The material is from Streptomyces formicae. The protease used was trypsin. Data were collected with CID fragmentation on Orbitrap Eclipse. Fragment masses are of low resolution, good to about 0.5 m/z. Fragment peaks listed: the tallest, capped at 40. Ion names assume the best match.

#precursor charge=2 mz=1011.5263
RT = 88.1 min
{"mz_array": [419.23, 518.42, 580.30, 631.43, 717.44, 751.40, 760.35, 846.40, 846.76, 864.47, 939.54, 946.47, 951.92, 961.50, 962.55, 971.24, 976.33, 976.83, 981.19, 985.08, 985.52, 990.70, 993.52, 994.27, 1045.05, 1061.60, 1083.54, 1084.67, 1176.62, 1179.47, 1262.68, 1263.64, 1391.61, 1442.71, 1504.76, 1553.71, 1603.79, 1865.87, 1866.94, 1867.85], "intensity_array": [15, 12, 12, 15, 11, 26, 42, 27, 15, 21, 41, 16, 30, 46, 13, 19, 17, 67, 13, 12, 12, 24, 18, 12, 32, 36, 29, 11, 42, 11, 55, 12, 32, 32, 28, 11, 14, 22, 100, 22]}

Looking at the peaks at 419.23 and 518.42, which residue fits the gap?
The two peaks differ by 99.19; this matches valine (V), residue mass 99.07.

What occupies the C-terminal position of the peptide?
It is arginine (R).

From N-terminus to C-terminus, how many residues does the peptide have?
15 residues long.

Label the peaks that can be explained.
- 419.23: b1
- 518.42: b2
- 631.43: b3
- 717.44: y7
- 760.35: b4
- 846.40: y8
- 946.47: b5
- 961.50: y9
- 962.55: y9 13C
- 1061.60: b6
- 1176.62: b7
- 1262.68: y11
- 1263.64: y11 13C
- 1391.61: y12
- 1504.76: y13
- 1603.79: y14

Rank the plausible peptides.
1) (tmtpro)-NVLEWDDESSLAALR [99%]

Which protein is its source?
O-methyltransferase (KY5_6672c, A0A291QIR9), residues 250 to 264.

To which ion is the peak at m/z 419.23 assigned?
For m/z 419.23, the assignment is b1: the first residue (N), charge 1+.

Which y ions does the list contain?
y7, y8, y9, y11, y12, y13 and y14.